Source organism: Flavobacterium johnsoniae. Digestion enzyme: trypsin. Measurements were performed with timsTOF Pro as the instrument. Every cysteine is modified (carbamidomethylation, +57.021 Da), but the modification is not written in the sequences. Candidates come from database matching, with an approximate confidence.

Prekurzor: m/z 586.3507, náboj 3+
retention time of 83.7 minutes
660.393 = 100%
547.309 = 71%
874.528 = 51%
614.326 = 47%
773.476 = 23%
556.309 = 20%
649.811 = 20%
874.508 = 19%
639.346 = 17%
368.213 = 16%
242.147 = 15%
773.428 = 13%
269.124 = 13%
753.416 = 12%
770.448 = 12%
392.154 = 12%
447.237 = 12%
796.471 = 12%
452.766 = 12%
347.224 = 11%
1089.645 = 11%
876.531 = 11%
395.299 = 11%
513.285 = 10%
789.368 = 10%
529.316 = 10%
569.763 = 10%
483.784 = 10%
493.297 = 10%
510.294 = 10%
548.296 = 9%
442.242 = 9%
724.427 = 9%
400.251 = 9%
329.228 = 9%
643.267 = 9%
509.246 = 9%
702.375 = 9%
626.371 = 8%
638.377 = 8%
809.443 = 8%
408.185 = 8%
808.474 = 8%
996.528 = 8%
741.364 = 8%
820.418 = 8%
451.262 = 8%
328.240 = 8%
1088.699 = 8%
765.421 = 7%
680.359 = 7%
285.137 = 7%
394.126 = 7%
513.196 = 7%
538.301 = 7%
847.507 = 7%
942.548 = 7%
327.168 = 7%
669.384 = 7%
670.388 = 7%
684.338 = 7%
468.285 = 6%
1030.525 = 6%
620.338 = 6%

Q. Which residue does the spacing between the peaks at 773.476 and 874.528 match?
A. The difference is 101.052, which corresponds to threonine (T), residue mass 101.048.

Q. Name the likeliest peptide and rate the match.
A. LAGINSLTITLLAESLK
Estimated confidence: 99%
Could also be: none

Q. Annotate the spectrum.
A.
660.393  y6
547.309  y5
874.528  y8
773.476  y7
556.309  b6
242.147  b3
753.416  b8-NH3
770.448  b8
347.224  y3
451.262  b5-H2O
538.301  b6-H2O
669.384  b7

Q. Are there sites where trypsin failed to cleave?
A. No.